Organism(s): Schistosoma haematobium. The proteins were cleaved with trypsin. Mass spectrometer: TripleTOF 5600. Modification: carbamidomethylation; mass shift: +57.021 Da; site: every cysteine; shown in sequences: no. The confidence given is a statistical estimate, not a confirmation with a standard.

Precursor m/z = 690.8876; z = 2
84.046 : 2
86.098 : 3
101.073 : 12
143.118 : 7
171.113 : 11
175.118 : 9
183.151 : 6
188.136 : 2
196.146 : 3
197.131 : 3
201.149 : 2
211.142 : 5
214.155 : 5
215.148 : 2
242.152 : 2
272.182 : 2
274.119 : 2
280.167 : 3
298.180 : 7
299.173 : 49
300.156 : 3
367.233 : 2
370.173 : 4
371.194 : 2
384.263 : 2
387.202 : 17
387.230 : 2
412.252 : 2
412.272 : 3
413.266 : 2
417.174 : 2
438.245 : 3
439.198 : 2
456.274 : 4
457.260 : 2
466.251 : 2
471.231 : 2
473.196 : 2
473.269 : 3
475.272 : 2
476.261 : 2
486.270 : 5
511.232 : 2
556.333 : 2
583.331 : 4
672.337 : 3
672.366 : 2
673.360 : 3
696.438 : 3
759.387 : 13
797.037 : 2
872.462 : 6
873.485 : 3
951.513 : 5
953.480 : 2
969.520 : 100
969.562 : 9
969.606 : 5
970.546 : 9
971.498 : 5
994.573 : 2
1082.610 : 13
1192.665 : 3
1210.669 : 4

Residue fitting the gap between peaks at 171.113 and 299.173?
For a gap of 128.060, the match is glutamine (Q), with residue mass 128.059.

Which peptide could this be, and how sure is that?
GIQIPLSWVPDR
Reliability: secure, 99%

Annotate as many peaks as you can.
84.046	imm Q-NH3
86.098	imm L/I
101.073	imm Q
143.118	a2
171.113	b2
175.118	y1
197.131	internal VP
214.155	internal IQ-CO
242.152	internal IQ
274.119	internal SW
280.167	internal PLS-H2O
298.180	internal PLS
299.173	b3
370.173	y3-NH3
371.194	y6-H2O^2
384.263	a4
387.202	y3
412.252	b4
476.261	y8-H2O^2
486.270	y4
672.337	y5
759.387	y6
872.462	y7
951.513	y8-H2O
969.520	y8
994.573	b9
1082.610	y9
1192.665	y10-H2O
1210.669	y10

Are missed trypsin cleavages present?
Missed sites: 0.

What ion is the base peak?
The signal at m/z 969.520 is annotated y8: the last 8 residues (PLSWVPDR), charge 1+.

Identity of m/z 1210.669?
The ion y10 accounts for m/z 1210.669: the last 10 residues (QIPLSWVPDR), charge 1+.

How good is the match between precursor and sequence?
The calculated m/z is 690.8853, so the error is +3.3 ppm.